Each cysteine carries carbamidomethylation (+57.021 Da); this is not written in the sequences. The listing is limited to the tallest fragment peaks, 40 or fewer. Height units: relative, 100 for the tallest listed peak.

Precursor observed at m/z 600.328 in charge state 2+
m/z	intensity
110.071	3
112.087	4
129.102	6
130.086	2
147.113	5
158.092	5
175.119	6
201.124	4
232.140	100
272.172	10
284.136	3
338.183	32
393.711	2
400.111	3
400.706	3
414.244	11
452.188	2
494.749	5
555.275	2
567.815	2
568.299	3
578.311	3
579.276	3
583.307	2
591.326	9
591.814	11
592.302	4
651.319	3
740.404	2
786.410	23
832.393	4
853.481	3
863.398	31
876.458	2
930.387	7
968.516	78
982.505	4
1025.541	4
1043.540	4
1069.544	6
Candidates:
1. ISGRPTQIDGR (prob. 99%)
Intensity explained: 66%
Neutral mass: 1198.641 Da
Assigned peaks: 175.119 = y1 +R; 232.140 = y2 +G; 786.410 = y7; 393.711 = y7^2; 201.124 = b2 +IS; 414.244 = b4 +GR; 740.404 = b7 +PTQ; 853.481 = b8 +I; 968.516 = b9 +D; 1025.541 = b10 +G; 158.092 = y1-17; 982.505 = y9-17; 1069.544 = y10-17; 591.326 = parent-18^2; 591.814 = parent-17^2; 555.275 = internal PTQID; 112.087 = imm. R-17

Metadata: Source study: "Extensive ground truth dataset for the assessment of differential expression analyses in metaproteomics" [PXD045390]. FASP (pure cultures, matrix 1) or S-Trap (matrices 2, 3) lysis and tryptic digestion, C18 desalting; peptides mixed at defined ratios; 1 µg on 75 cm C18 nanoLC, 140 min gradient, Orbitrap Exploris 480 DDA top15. The proteins had been digested by trypsin. Spectra were recorded on Orbitrap Exploris 480 using HCD fragmentation.